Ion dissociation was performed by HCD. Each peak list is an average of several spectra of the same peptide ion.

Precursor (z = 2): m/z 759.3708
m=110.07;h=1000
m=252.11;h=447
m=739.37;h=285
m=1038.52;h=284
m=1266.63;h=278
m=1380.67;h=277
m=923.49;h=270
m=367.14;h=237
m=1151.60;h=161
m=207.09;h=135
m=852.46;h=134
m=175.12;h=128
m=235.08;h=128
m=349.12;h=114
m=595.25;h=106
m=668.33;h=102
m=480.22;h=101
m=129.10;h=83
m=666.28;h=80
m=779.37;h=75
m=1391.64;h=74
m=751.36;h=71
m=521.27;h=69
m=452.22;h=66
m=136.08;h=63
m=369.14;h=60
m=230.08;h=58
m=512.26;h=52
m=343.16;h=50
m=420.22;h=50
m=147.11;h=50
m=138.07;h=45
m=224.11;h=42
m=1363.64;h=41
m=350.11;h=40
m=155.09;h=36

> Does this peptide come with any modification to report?
Modifications to report: none.

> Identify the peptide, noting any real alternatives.
HNDIDAIAFTGSTR
Confidence: 0.99
Alternative assignments: -

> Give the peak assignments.
H immonium (110.07), b2 (252.11), y7 (739.37), y10 (1038.52), y12 (1266.63), y13 (1380.67), y9 (923.49), b3 (367.14), y11 (1151.60), y8 (852.46), y1 (175.12), b2-NH3 (235.08), b3-H2O (349.12), b5 (595.25), y6 (668.33), b4 (480.22), b6 (666.28), b7 (779.37), a7 (751.36), y5 (521.27), a4 (452.22), internal ND (230.08), internal NDI (343.16), y4 (420.22), a2 (224.11), y13-NH3 (1363.64), b3-NH3 (350.11)

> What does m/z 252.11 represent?
At m/z 252.11 the ion is b2, which denotes the first 2 residues (HN), charge 1+.

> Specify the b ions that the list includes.
b2, b3, b4, b5, b6 and b7.

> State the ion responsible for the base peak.
m/z 110.07 is assigned as H immonium, that is, the immonium ion of histidine.